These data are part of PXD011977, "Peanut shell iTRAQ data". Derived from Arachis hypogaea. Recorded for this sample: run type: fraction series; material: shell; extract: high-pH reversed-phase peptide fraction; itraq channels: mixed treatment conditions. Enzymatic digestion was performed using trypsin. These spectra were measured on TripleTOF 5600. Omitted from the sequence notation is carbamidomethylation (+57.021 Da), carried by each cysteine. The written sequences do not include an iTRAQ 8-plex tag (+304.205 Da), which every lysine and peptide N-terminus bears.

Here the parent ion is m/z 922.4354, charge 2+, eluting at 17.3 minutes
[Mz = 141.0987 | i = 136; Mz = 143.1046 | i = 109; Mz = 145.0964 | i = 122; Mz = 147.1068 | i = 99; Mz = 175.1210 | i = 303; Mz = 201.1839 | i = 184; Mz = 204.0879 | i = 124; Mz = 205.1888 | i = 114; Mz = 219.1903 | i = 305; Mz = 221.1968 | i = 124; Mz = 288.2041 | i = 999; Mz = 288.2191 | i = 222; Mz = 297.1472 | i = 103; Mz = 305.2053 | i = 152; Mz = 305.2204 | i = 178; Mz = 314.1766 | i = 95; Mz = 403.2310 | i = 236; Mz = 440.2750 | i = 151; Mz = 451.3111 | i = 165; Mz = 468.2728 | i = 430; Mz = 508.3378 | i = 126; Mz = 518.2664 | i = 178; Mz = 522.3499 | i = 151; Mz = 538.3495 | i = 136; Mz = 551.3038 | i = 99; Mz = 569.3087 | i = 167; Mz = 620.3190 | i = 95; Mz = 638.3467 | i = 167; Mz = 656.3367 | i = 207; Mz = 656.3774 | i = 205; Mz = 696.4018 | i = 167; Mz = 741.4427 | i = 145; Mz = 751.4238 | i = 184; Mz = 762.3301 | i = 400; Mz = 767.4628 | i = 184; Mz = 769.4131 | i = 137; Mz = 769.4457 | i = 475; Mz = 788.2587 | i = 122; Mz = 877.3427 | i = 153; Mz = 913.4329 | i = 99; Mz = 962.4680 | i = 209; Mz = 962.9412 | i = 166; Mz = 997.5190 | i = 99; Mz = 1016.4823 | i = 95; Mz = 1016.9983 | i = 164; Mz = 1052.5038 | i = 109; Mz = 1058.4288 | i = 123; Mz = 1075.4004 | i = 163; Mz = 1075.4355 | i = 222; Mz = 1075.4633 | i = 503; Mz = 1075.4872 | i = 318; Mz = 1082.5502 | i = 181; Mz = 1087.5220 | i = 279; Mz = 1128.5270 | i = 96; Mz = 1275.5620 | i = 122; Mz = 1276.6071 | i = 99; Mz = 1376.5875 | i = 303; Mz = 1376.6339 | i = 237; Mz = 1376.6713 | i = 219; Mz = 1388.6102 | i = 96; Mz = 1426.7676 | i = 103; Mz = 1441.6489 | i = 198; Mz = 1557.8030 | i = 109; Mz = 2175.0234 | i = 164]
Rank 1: YTSLPTDEDDDIR
Estimated probability: 99%
Error: -12.3 ppm
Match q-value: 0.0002
Protein's organism: Arachis hypogaea
Peaks accounted for: y1 at 175.1210, y2 at 288.2041, y3 at 403.2310, y4 at 518.2664, y6 at 762.3301, y7 at 877.3427, y9 at 1075.4633, y11 at 1275.5620, y12 at 1376.6339, b1 at 468.2728, b2 at 569.3087, b3 at 656.3367, b4 at 769.4457, b7 at 1082.5502, b10 at 1441.6489, y9-NH3 at 1058.4288, b2-H2O at 551.3038, b3-H2O at 638.3467, b4-H2O at 751.4238, a1 at 440.2750, a4 at 741.4427, precursor-H2O²⁺ at 913.4329